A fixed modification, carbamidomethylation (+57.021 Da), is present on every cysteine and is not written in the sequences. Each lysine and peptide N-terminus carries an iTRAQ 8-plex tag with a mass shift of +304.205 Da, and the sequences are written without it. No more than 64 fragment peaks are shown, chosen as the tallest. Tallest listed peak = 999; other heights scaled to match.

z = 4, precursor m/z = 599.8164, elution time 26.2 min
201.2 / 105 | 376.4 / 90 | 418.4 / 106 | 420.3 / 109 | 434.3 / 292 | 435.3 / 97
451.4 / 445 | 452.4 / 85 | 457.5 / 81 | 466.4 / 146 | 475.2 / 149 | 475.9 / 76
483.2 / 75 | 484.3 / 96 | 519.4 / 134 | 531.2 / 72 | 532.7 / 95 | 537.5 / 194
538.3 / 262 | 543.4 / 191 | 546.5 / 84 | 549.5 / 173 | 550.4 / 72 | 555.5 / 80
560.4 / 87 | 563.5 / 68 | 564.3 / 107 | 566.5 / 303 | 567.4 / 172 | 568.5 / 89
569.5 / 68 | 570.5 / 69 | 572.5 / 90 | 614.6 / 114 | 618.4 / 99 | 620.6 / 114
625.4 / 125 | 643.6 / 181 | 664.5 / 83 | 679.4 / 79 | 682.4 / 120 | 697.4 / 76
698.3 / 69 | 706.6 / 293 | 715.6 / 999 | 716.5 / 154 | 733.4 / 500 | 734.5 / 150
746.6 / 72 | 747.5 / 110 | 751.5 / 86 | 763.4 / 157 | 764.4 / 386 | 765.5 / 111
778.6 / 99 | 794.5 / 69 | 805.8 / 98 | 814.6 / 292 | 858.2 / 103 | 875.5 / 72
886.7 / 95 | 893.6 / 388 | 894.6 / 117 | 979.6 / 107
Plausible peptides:
* IAEDPSRDGPSPTSGSSK (99%)
Modifications: only the fixed ones; Calculated monoisotopic mass: 2395.2441 Da; Mass error: -3.2 ppm; Intensity explained: 42%; Bond coverage: 10 of 17; Protein match: Ryanodine receptor 2 (Ryr2, B0LPN4); Position in protein: 2345-2362; Precursor neutral mass: 2395.236 Da
Marked peaks:
b(11)++	715.6
b(4)	733.4
y(1)	451.4
y(1)-NH3	434.3
b(13)++	814.6
y(2)	538.3
b(7)++	537.5
b(4) isotope	734.5
y(3)	625.4
y(4)	682.4
b(1)	418.4
b(14)++	858.2
b(3)	618.4
y(1)-NH3 isotope	435.3
y(7)++	484.3
b(15)++	886.7
y(1) isotope	452.4
y(4)-H2O	664.5

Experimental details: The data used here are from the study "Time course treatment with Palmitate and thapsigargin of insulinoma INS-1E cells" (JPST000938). Organism of origin: Rattus rattus. Experimental condition: material: INS-1E insulinoma cells; strain: INS-1E. Peptides were produced with trypsin as the protease. Recorded with CID fragmentation (instrument: LTQ Orbitrap Velos). Fragments were measured at unit resolution, so match them within 0.5 m/z.